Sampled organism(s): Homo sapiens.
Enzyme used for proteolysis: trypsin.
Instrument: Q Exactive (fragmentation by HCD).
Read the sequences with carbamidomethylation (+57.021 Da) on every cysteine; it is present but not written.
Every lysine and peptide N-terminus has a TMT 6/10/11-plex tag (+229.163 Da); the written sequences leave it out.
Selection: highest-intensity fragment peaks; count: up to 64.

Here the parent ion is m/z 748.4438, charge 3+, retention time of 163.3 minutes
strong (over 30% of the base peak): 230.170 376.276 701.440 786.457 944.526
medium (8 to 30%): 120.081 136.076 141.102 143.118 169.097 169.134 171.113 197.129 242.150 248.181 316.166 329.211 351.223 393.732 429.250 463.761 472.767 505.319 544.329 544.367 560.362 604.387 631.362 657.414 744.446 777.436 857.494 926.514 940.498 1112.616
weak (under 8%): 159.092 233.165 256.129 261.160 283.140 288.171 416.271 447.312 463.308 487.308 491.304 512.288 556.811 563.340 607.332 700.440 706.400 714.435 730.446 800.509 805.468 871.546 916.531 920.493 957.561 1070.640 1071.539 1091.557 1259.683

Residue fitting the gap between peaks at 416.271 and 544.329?
The residue matching the gap of 128.058 is glutamine (Q), residue mass 128.059.

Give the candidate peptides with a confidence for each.
SVQLEASPAFLAVPVEK
How sure: high
Close rivals: none in contention

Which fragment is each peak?
701.440 → y4
376.276 → y1
944.526 → b7
230.170 → cleaved tag
786.457 → b5
505.319 → y2
857.494 → b6
657.414 → b4
926.514 → b7-H2O
171.113 → AV internal
242.150 → QL internal
169.097 → PA internal
1112.616 → b9
544.329 → b3
120.081 → imm(F)
429.250 → PAFL internal
143.118 → AV-CO internal
169.134 → VP-CO internal
316.166 → PAF internal
604.387 → y3
197.129 → VP internal
351.223 → y4++
141.102 → PA-CO internal
800.509 → y5
256.129 → ASP internal
1259.683 → b10
416.271 → b2
871.546 → y6
261.160 → FL internal
233.165 → FL-CO internal
916.531 → a7
487.308 → y2-H2O

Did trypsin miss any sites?
Zero missed sites.

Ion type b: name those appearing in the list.
b2, b3, b4, b5, b6, b7, b9 and b10.

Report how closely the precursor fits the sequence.
Since the calculated m/z is 748.4399, the error works out to +5.2 ppm.

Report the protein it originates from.
Alpha-2-macroglobulin (A2M, P01023), residues 825 to 841.